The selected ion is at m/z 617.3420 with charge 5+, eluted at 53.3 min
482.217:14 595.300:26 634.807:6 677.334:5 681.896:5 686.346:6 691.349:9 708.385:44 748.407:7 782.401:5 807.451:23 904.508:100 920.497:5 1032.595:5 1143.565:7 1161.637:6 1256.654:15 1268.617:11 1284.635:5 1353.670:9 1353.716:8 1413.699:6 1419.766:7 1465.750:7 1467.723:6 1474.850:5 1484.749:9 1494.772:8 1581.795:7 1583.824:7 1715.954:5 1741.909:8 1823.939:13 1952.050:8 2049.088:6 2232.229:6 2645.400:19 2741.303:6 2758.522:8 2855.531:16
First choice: NIPLGEVEDRKDEILSLEKPVIIFC[Carbamidomethyl]R
Conf.: highly likely
PTMs: carbamidomethylation on C25
Chemical formula: C137H228N36O42S
Calculated mass: 3081.6533 Da
Error: +6.6 ppm
Matched intensity: 58%
Backbone bonds with an ion: 10 of 25
Neutral mass: 3081.674 Da
Residues whose order the peaks leave open: N1-I2, P3-L4, G5-I14, L15-L17, F24-R26
Identified fragments: 482.217 -> y3, 595.300 -> y4, 691.349 -> y5-17, 708.385 -> y5, 807.451 -> y6, 904.508 -> y7, 1032.595 -> y8, 1161.637 -> y9, 1419.766 -> y24-17(2+), 1474.850 -> y12, 2645.400 -> y22, 2855.531 -> y24

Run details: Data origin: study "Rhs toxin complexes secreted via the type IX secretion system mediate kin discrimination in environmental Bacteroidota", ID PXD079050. The analysed material came from Chryseobacterium nematophagum. Experimental condition: material: culture supernatant (secreted proteins); time: overnight culture; extract: TCA precipitation. The peptides come from proteins digested with trypsin. Instrument: timsTOF HT.